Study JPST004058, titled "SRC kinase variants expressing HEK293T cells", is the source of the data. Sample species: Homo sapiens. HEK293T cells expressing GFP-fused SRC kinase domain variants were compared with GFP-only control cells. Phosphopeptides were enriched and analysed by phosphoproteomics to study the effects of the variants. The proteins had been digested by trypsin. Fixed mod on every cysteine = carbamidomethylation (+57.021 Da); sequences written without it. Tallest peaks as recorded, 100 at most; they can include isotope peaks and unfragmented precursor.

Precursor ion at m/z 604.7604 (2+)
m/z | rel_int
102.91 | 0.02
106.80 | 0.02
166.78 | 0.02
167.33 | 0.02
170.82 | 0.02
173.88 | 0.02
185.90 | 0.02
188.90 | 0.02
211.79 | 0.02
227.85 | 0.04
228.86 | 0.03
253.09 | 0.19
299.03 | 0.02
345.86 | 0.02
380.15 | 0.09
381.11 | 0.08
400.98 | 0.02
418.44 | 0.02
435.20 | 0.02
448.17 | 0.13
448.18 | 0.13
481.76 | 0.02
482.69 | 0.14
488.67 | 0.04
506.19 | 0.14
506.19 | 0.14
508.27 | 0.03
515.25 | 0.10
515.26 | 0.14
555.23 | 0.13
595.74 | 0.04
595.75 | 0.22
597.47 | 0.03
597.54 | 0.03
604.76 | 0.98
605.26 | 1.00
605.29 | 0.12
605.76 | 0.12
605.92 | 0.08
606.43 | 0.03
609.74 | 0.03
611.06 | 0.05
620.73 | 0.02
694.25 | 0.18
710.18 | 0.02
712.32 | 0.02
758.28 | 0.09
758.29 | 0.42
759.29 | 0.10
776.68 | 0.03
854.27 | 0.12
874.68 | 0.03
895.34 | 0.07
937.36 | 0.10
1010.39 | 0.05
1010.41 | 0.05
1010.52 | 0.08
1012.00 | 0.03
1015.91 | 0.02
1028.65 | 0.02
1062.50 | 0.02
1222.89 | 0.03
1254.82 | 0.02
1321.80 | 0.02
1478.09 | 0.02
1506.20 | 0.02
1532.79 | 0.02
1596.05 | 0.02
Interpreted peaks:
m/z 605.26: parent++ 13C
m/z 604.76: parent++
m/z 758.29: y5
m/z 595.75: parent-H2O++
m/z 694.25: b5
m/z 515.26: y4
m/z 555.23: y8++
m/z 448.17: y6++
m/z 937.36: b7
m/z 759.29: y5 13C
m/z 895.34: y6
m/z 1010.39: y7
ID: VVDHY(ph)ENPR [0.99]
Modified residues: phosphorylation on Y5
Chemical formula: C49H74N15O19P
Monoisotopic mass: 1207.5023 Da
Intensity explained: 57%
Bonds covered: 6 of 8
Protein match: Iron-sulfur cluster assembly enzyme ISCU (ISCU, Q9H1K1)